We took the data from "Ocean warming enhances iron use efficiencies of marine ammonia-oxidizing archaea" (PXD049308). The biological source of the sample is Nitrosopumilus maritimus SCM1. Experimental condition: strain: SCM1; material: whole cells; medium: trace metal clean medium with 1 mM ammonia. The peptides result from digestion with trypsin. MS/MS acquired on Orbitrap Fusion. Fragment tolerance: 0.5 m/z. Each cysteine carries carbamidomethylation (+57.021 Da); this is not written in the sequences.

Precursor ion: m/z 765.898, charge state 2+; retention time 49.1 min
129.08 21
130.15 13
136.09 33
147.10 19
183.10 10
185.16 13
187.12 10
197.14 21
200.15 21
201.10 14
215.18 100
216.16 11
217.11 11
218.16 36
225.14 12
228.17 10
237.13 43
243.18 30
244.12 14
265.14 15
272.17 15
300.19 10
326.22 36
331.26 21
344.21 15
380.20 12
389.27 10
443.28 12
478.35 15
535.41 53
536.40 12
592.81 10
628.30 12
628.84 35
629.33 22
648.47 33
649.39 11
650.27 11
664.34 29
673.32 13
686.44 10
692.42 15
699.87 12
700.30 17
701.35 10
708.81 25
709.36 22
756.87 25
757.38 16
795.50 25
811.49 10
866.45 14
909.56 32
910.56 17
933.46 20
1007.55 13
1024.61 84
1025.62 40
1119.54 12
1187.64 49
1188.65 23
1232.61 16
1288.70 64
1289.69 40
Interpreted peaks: y1-H2O at 129.08, imm. Y at 136.09, y1 at 147.10, y2-H2O at 200.15, a2 at 215.18, y2 at 218.16, b2-H2O at 225.14, b2 at 243.18, b3-H2O at 326.22, y3 at 331.26, b3 at 344.21, y4 at 478.35, y5 at 535.41, y5+i at 536.40, y6 at 648.47, y6+i at 649.39, parent-H2O(2+) at 756.87, y7 at 795.50, b7-NH3 at 866.45, y8 at 909.56, y8+i at 910.56, y9-NH3 at 1007.55, y9 at 1024.61, y9+i at 1025.62, y10 at 1187.64, y10+i at 1188.65, y11 at 1288.70, y11+i at 1289.69
Proposed sequence: EITYDNFLGFIAK, very high
Monoisotopic mass: 1529.7766 Da; Bonds covered: 11 of 12; Neutral mass: 1529.781 Da